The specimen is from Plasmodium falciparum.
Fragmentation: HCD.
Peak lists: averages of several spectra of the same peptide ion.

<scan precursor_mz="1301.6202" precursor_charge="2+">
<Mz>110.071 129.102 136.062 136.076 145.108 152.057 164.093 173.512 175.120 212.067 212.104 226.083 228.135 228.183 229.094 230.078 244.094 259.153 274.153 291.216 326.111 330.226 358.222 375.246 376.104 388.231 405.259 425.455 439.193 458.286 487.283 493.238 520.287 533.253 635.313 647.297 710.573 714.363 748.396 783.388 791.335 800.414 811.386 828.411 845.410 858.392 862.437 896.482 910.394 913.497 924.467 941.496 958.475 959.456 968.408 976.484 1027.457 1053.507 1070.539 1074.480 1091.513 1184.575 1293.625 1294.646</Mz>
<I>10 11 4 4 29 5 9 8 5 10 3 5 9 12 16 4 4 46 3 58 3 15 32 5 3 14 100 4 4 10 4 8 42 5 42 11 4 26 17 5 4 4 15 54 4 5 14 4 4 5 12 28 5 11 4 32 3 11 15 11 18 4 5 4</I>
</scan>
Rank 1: [iTRAQ4plex]-NVQNNNIENNNVDNNIDDNK[iTRAQ4plex], 0.99
Modifications: an iTRAQ 4-plex tag on the N-terminus and an iTRAQ 4-plex tag on K20 | Chemical formula: C98[13C]6H168N34[15N]2O42 | Calculated monoisotopic mass: 2601.2259 Da | Explained intensity: 81% | Cleavages seen: 15 of 19
Labelled peaks: 145.11 whole tag; 226.08 internal-EN-18; 228.14 internal-VQ; 229.09 internal-NN; 230.08 internal-DN; 244.09 internal-EN; 259.15 b1; 291.22 y1; 330.23 a2; 358.22 b2; 388.23 y2-17; 405.26 y2; 458.29 a3; 520.29 y3; 635.31 y4; 714.36 b5; 748.40 y5; 800.41 a6; 811.39 b6-17; 828.41 b6; 845.41 y6-17; 862.44 y6; 913.50 a7; 924.47 b7-17; 941.50 b7; 958.48 y7-18; 959.46 y7-17; 976.48 y7; 1053.51 b8-17; 1070.54 b8; 1074.48 y8-17; 1091.51 y8; 1184.58 b9